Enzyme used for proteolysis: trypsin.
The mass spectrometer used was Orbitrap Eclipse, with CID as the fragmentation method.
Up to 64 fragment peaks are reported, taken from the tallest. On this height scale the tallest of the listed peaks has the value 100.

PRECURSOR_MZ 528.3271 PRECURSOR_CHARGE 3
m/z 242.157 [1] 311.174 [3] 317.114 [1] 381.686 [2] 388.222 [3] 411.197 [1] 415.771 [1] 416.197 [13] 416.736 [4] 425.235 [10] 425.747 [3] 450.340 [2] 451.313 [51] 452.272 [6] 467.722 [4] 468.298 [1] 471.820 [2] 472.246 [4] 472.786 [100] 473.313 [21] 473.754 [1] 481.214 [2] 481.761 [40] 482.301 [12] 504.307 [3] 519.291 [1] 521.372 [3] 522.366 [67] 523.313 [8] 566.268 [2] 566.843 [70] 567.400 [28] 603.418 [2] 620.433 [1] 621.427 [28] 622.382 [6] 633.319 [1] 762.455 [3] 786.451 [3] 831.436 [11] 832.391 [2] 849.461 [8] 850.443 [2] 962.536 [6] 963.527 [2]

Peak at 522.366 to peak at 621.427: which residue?
The residue mass of valine (V) is 99.068, which matches the gap of 99.061.

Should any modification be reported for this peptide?
Yes, as follows: a TMTpro tag on the N-terminus and a TMTpro tag on K9.

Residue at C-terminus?
K, that is, lysine.

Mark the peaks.
522.366: y(2) | 451.313: y(1) | 621.427: y(3) | 831.436: b(5)-H2O | 849.461: b(5) | 523.313: y(7)-H2O^2 | 962.536: b(6) | 762.455: b(4) | 963.527: b(6) M+1 | 603.418: y(3)-H2O

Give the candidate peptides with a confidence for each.
[TMTpro]-NTLESLVAK[TMTpro]
Conf.: 99%

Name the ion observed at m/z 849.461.
The signal at m/z 849.461 is annotated b(5): the first 5 residues (NTLES), charge 1+.

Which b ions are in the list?
b4, b5 and b6.